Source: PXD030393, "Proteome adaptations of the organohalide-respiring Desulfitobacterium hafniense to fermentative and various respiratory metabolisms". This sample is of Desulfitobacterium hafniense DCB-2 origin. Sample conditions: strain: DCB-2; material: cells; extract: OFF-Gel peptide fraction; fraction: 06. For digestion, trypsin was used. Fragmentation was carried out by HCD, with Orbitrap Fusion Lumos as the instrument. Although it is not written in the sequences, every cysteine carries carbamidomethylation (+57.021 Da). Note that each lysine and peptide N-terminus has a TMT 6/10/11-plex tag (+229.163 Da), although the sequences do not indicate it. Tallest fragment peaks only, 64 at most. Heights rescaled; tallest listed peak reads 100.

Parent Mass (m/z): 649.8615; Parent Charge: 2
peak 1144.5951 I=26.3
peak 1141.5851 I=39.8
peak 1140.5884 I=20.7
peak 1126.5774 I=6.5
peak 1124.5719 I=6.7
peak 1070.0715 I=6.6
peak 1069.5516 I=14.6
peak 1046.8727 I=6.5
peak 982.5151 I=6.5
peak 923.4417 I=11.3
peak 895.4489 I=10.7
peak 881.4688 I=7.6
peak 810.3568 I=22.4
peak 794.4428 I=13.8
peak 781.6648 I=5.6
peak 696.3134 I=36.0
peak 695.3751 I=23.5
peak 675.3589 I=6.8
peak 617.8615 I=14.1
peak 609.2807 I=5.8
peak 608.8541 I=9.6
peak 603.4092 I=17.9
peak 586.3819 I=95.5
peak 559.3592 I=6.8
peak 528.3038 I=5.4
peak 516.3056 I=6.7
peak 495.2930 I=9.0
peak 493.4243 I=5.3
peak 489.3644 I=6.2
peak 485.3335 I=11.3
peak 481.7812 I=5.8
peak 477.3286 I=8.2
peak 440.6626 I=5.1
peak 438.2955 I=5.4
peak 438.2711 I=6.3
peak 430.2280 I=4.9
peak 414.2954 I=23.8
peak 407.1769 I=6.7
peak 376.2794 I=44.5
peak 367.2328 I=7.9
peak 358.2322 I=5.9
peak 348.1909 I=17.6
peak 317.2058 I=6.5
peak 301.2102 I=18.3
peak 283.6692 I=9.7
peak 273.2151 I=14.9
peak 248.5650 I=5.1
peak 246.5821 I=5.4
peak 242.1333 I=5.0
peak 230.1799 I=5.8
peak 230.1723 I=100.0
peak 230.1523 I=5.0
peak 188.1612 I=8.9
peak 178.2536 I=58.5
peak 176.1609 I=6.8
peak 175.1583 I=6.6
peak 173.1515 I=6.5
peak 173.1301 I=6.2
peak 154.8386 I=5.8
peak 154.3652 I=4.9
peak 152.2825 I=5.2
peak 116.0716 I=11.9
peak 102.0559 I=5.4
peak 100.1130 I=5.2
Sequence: STM[Dioxidation]DNIK
How sure: 0.85
Not ruled out: something unlisted (0.15)
Theoretical neutral mass: 1297.6953 Da
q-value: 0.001
From protein: Flagellar hook-associated protein 2 (Dhaf_4166, B8FTT2)
Peak identities:
230.1723	tag ion
317.2058	b1
376.2794	y1
489.3644	y2
586.3819	y3-NH3
603.4092	y3
696.3134	b4
810.3568	b5
881.4688	y5
895.4489	a6
923.4417	b6
982.5151	y6